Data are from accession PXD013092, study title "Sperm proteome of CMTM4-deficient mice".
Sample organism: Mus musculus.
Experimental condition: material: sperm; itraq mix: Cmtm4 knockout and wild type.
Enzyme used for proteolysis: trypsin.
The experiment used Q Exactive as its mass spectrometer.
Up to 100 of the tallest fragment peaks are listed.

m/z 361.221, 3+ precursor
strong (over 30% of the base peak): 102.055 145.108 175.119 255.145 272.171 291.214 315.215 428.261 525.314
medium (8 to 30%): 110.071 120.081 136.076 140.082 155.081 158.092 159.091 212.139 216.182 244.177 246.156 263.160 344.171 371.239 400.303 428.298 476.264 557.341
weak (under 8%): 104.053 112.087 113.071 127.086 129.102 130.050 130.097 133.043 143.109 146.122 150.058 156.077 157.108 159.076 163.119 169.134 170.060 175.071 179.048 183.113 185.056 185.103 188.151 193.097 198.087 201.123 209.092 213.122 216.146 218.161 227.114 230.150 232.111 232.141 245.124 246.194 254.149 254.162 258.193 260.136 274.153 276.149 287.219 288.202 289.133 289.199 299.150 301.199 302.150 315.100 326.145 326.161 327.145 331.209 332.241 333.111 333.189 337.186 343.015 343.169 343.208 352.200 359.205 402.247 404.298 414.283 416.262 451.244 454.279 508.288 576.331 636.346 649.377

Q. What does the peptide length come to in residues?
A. Residues: 9.

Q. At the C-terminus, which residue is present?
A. That is arginine (R).

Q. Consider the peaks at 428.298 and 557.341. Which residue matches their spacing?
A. Observed difference: 129.043. Matching residue: glutamate (E). Residue mass: 129.043.

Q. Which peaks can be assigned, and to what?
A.
- y1 +R, 175.119
- y2 +P, 272.171
- y3 +V, 371.239
- y4 +G, 428.261
- y5 +P, 525.314
- y5(2+), 263.160
- b1 +(itraq4)-V, 244.177
- b2 +A, 315.215
- b3 +I, 428.298
- b4 +E, 557.341
- y1-H2O, 157.108
- y1-NH3, 158.092
- y2-H2O, 254.162
- y2-NH3, 255.145
- y5-NH3, 508.288
- y6-H2O, 636.346
- a1, 216.182
- a2, 287.219
- a3, 400.303
- int PG-CO, 127.086
- int PG, 155.081
- int PGV, 254.149
- E immonium, 102.055
- R-NH3 immonium, 112.087
- tag ion, 145.108

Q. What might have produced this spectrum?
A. (itraq4)-VAIEPGVPR 99%

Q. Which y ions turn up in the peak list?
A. y1, y2, y3, y4 and y5.